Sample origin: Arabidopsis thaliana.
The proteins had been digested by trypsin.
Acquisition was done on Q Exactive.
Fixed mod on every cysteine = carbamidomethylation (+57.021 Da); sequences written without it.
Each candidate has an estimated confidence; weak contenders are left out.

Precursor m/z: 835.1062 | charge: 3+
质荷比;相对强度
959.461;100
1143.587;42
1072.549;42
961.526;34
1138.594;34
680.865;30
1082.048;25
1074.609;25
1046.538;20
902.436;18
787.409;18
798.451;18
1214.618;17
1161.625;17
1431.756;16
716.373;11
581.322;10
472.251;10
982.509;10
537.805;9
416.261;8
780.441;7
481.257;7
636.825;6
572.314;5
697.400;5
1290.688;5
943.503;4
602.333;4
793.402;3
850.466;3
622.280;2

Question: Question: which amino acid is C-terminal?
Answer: Arginine, symbol R.

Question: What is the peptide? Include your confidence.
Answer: RVQLAETYLSQAALGDANADAIGR
Conf.: 0.99

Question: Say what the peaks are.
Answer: 416.261 -> y4, 472.251 -> b8-18(2+), 481.257 -> b8(2+), 537.805 -> b9(2+), 572.314 -> b10-18(2+), 581.322 -> b10(2+), 602.333 -> y6, 636.825 -> b11-17(2+), 680.865 -> b12(2+), 697.400 -> b6, 716.373 -> y7, 780.441 -> b7-18, 787.409 -> y8, 798.451 -> b7, 902.436 -> y9, 943.503 -> b8-18, 959.461 -> y10, 961.526 -> b8, 1072.549 -> y11, 1074.609 -> b9, 1143.587 -> y12, 1161.625 -> b10, 1214.618 -> y13, 1431.756 -> b13